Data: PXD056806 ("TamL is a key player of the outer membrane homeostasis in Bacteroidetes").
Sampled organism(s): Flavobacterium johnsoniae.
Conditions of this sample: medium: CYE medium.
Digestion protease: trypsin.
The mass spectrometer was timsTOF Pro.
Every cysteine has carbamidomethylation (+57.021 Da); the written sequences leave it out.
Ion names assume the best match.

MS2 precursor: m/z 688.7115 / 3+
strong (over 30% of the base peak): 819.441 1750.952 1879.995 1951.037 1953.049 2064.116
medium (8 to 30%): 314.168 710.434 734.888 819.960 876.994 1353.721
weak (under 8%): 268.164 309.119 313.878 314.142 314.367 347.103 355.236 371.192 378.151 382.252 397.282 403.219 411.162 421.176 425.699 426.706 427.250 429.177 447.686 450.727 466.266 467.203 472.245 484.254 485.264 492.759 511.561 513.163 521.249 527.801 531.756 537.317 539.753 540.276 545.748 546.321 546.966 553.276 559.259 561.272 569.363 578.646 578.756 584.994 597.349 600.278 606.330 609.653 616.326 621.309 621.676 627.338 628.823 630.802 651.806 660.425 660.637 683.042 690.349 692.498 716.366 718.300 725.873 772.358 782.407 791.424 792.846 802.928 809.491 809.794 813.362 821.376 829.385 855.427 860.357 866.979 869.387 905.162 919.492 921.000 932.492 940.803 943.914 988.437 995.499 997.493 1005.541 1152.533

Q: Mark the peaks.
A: 314.168 b3 | 371.192 AELG internal | 427.250 b4 | 466.266 b5-H2O | 484.254 y4 | 569.363 a6 | 597.349 b6 | 627.338 y17+++ | 683.042 prec-NH3+++ | 710.434 y6 | 725.873 b14-NH3++ | 782.407 b15-NH3++ | 809.491 y7 | 819.441 y15++ | 866.979 y16-H2O++ | 1353.721 y12 | 1750.952 y16 | 1879.995 y17 | 1951.037 y18 | 2064.116 prec

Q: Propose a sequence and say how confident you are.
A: IAELGLNSDRADVIIHATR [0.99]